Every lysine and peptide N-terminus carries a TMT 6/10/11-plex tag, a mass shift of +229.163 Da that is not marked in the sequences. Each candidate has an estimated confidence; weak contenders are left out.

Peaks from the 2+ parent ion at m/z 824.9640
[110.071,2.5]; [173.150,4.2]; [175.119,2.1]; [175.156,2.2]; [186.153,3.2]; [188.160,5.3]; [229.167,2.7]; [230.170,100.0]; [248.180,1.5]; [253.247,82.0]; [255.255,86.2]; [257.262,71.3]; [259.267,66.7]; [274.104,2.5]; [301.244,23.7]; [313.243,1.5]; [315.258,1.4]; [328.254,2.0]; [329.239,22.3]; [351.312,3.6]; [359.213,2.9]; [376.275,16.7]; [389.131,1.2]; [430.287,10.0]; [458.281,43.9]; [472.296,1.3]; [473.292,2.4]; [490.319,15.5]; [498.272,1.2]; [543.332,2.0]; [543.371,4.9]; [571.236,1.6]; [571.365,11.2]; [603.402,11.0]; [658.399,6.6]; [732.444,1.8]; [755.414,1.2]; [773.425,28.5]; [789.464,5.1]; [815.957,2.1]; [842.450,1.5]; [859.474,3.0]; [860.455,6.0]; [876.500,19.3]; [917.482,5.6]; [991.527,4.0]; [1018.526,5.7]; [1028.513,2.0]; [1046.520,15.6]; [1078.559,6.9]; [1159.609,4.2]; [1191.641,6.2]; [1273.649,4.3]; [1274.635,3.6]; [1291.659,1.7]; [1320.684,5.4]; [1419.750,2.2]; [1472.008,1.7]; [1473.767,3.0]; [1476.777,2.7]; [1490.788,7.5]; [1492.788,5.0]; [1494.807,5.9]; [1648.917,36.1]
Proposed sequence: VELSDSGELNK (high)
Modifications: only the fixed ones; Precursor mass error: +3.0 ppm; Matched intensity: 53%; Bond coverage: 10 of 10; Stretches of unproven order: none
Ion assignments: 230.170 [whole tag], 274.104 [int. SGE], 301.244 [a1], 329.239 [b1], 376.275 [y1], 389.131 [int. DSGE], 430.287 [a2], 458.281 [b2], 473.292 [y2-NH3], 490.319 [y2], 543.371 [a3], 571.365 [b3], 603.402 [y3], 658.399 [b4], 732.444 [y4], 755.414 [b5-H2O], 773.425 [b5], 789.464 [y5], 815.957 [prec-H2O++], 842.450 [b6-H2O], 859.474 [y6-NH3], 860.455 [b6], 876.500 [y6], 917.482 [b7], 991.527 [y7], 1018.526 [a8], 1028.513 [b8-H2O], 1046.520 [b8], 1078.559 [y8], 1159.609 [b9], 1191.641 [y9], 1273.649 [b10], 1320.684 [y10], 1648.917 [prec]

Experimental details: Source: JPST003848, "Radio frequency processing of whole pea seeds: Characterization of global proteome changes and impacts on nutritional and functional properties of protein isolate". The sample comes from Lathyrus oleraceus subsp. oleraceus. Sample conditions: material: seed protein isolate. Protein cleavage by trypsin. Spectra were acquired on Q Exactive.